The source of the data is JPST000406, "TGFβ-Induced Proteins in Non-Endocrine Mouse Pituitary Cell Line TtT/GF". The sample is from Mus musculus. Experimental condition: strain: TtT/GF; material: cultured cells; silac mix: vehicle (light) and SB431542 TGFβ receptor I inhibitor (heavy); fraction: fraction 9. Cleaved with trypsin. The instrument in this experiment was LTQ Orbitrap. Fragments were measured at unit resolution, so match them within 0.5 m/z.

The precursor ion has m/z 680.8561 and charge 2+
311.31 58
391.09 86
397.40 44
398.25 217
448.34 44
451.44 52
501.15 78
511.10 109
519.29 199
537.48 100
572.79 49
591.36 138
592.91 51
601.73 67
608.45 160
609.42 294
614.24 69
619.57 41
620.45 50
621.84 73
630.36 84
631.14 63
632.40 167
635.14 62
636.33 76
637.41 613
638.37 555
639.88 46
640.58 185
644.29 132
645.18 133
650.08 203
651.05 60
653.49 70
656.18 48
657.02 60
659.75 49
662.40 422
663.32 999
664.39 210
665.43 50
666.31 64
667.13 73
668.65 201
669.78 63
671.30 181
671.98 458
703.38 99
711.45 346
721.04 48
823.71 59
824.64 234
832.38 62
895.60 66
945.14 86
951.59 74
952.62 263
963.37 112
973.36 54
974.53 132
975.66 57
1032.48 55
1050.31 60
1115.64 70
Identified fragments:
311.31 → y(3)
398.25 → y(4)
640.58 → y(6)
711.45 → y(7)
824.64 → y(8)
895.60 → y(9)
952.62 → y(10)
1115.64 → y(11)
630.36 → y(13) 2+
537.48 → b(6)
963.37 → b(10)
391.09 → b(4)-H2O
519.29 → b(6)-H2O
632.40 → b(7)-H2O
703.38 → b(8)-H2O
832.38 → b(9)-H2O
1032.48 → b(11)-H2O
671.98 → p-H2O 2+
Likeliest peptide: TGSYGALAEISASK(+6)
Certainty: 99%
Alternatives: none
Modifications: a heavy SILAC label on K14 | Chemical formula: C52[13C]6H95N15O22 | From protein: Protein phosphatase 1 regulatory subunit 12A (Ppp1r12a, Q9DBR7) | Protein positions: 443-456 | Stretches of unproven order: G2-S3, E9-I10, A12-K14